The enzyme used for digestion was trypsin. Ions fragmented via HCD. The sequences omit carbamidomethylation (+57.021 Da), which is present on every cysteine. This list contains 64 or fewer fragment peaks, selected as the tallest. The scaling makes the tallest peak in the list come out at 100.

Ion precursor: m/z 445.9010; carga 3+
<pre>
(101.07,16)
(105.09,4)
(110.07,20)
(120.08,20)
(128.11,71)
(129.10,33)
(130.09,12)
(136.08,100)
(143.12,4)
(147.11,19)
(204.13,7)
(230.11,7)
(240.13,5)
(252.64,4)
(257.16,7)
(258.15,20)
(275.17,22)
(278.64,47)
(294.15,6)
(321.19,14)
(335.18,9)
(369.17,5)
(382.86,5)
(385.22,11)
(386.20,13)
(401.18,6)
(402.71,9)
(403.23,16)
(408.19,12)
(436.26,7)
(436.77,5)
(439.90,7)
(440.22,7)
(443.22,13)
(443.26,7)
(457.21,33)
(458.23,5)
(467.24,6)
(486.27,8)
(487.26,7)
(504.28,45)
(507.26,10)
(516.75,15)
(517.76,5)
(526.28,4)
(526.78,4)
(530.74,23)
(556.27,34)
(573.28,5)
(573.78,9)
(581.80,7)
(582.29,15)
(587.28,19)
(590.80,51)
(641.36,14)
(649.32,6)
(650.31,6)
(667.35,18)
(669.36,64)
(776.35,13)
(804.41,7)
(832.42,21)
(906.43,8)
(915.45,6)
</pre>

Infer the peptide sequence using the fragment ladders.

With a charge of 3+, the precursor at m/z 445.9010 amounts to 1334.681 Da as a neutral molecule.

Series: y; read from: C-terminus; start: water plus a proton (19.018):
y1 147.11: +128.09 = K
y2 275.17: +128.06 = Q
y3 403.23: +128.06 = Q
y4 504.28: +101.05 = T
y5 667.35: +163.07 = Y
Interval from the last y ion to the full peptide (MH+): 668.34 = an open gap

The b series is read from the N-terminus and starts from a proton (1.007):
b(n) 556.27: +555.26 = an open gap
b(n) 669.36: +113.09 = L/I
b(n) 832.42: +163.06 = Y

From these steps alone: <555.26>LYTQQK. L stands for leucine or isoleucine, which have the same mass.

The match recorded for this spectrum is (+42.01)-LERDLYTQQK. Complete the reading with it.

555.26: (+42.01)-LERD, 555.265 by calculation
Calculated mass 1334.683 Da; observed 1334.681 Da.

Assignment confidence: very high
Labelled peaks:
* 147.11 = y1
* 275.17 = y2
* 403.23 = y3
* 504.28 = y4
* 252.64 = y4^2+
* 667.35 = y5
* 526.28 = y8^2+
* 590.80 = y9^2+
* 556.27 = b4
* 278.64 = b4^2+
* 669.36 = b5
* 335.18 = b5^2+
* 832.42 = b6
* 467.24 = b7^2+
* 129.10 = y1-H2O
* 130.09 = y1-NH3
* 257.16 = y2-H2O
* 258.15 = y2-NH3
* 385.22 = y3-H2O
* 386.20 = y3-NH3
* 486.27 = y4-H2O
* 487.26 = y4-NH3
* 649.32 = y5-H2O
* 650.31 = y5-NH3
* 517.76 = y8-NH3^2+
* 581.80 = y9-H2O^2+
* 582.29 = y9-NH3^2+
* 915.45 = b7-H2O
* 458.23 = b7-H2O^2+
* 128.11 = a1
* 641.36 = a5
* 439.90 = precursor-H2O^3+
* 440.22 = precursor-NH3^3+
* 230.11 = internal-TQ
* 401.18 = internal-ERD
* 101.07 = imm Q
* 136.08 = imm Y